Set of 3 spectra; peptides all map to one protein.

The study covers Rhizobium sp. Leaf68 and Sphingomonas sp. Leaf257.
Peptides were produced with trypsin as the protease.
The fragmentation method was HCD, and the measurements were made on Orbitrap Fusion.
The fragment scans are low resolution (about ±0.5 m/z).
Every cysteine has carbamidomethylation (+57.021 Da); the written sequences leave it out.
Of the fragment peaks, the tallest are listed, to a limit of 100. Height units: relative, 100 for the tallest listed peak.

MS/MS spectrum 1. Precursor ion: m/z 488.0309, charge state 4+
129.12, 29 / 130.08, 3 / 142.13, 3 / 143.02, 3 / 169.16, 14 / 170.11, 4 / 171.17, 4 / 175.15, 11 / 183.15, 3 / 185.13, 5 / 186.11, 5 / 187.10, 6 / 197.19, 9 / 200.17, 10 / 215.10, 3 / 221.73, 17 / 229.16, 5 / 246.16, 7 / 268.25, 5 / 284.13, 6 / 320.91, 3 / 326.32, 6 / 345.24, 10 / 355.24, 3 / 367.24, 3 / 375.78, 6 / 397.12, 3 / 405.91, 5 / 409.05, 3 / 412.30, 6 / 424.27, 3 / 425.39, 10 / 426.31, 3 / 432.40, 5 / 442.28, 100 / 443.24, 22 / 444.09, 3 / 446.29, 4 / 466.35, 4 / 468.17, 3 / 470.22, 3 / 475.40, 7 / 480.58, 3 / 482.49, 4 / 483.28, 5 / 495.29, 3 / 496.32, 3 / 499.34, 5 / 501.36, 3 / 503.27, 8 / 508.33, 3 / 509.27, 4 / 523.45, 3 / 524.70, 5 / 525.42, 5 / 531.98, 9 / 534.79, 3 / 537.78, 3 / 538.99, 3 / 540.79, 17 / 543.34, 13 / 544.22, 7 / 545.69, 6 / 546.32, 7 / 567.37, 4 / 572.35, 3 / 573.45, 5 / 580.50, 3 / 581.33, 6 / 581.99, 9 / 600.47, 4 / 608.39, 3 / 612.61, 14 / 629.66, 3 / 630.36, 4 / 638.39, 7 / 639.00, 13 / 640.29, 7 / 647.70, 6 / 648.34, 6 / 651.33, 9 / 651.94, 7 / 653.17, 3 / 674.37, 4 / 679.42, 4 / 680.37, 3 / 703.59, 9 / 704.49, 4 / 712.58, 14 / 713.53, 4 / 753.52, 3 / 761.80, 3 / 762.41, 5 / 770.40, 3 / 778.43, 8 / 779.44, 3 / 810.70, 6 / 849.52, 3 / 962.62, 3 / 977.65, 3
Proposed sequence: KAPGEKPVAVIANMTPVAR (prob. 99%)
Annotation: 175.15 y1+; 246.16 y2+; 345.24 y3+; 442.28 y4+; 221.73 y4++; 543.34 y5+; 674.37 y6+; 200.17 b2+; 483.28 b5+; 977.65 b10+; 770.40 y7-H2O+; 612.61 y12-H2O++; 183.15 b2-NH3+; 443.24 y4+ isotope

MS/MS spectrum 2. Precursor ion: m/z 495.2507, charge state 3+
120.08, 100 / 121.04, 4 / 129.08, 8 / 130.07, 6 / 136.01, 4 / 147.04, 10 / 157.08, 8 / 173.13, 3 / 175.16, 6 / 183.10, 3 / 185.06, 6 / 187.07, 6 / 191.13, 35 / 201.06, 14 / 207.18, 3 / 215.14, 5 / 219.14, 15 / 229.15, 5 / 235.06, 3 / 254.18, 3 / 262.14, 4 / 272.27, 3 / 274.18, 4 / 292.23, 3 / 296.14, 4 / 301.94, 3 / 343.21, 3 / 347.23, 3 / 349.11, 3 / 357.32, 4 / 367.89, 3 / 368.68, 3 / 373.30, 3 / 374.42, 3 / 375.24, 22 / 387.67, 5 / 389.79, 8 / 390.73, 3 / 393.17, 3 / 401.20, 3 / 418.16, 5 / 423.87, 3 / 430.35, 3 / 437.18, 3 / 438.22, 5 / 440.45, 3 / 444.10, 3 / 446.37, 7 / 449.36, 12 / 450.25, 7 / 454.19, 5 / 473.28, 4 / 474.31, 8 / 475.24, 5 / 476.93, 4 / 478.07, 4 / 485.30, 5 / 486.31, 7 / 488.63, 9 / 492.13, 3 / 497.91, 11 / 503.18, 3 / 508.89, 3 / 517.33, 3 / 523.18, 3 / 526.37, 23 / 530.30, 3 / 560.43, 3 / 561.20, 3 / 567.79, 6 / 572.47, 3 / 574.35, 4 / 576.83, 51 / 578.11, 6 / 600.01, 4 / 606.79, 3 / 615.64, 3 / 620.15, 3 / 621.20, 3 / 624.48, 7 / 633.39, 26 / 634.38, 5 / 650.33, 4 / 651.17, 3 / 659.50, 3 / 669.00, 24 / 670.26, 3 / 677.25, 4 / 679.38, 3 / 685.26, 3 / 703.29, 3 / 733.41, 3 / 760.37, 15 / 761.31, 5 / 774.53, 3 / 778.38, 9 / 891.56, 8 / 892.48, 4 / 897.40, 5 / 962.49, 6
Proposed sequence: FAITGPHGAEQPMK (prob. 98%)
Annotation: 147.04 y1+; 375.24 y3+; 703.29 y6+; 760.37 y7+; 897.40 y8+; 449.36 y8++; 497.91 y9++; 526.37 y10++; 576.83 y11++; 633.39 y12++; 669.00 y13++; 219.14 b2+; 129.08 y1-H2O+; 201.06 b2-H2O+; 191.13 a2+; 120.08 immonium F; 761.31 y7+ isotope

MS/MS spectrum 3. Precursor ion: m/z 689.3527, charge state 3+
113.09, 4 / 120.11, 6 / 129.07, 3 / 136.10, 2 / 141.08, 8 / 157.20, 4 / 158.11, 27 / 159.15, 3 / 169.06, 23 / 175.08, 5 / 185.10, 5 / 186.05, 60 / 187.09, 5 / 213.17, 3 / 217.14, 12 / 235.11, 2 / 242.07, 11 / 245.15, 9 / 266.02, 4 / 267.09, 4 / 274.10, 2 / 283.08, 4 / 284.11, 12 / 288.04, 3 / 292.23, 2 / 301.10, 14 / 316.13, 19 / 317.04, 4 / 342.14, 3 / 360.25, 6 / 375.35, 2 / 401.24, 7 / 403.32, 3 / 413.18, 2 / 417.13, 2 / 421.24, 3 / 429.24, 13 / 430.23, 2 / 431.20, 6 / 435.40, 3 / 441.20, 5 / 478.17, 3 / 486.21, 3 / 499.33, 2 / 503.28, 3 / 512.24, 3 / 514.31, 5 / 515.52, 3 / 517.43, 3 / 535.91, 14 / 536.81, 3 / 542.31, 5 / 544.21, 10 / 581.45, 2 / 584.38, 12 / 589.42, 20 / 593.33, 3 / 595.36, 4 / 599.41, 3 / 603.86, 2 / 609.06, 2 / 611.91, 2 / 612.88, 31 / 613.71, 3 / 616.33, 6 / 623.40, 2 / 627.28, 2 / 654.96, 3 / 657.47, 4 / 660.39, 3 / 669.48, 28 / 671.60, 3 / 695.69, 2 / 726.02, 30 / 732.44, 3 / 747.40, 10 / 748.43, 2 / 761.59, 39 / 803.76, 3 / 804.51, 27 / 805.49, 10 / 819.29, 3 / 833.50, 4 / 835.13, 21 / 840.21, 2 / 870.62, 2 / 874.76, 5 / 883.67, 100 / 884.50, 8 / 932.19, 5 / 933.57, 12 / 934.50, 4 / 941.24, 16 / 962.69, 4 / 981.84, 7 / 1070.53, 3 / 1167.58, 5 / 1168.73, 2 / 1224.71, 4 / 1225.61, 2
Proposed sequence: NADPFALLGPHEGPGGTFLR (prob. 99%)
Annotation: 175.08 y1+; 435.40 y3+; 593.33 y5+; 747.40 y7+; 804.51 y8+; 933.57 y9+; 1070.53 y10+; 535.91 y10++; 1167.58 y11+; 584.38 y11++; 1224.71 y12+; 612.88 y12++; 669.48 y13++; 726.02 y14++; 761.59 y15++; 835.13 y16++; 883.67 y17++; 589.42 y17+++; 941.24 y18++; 186.05 b2+; 301.10 b3+; 616.33 b6+; 169.06 b2-NH3+; 283.08 b3-H2O+; 284.11 b3-NH3+; 158.11 a2+ or y1-NH3+; 120.11 immonium F; 748.43 y7+ isotope; 805.49 y8+ isotope; 934.50 y9+ isotope; 1168.73 y11+ isotope; 1225.61 y12+ isotope

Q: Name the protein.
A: 1,4-alpha-glucan branching enzyme GlgB (glgB, A0A147J6T5, Sphingomonas sanguinis).

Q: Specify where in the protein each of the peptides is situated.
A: NADPFALLGPHEGPGGTFLR (16-35), FAITGPHGAEQPMK (185-198), KAPGEKPVAVIANMTPVAR (641-659).

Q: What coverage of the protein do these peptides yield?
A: In residues: 53 of 717, or 7%.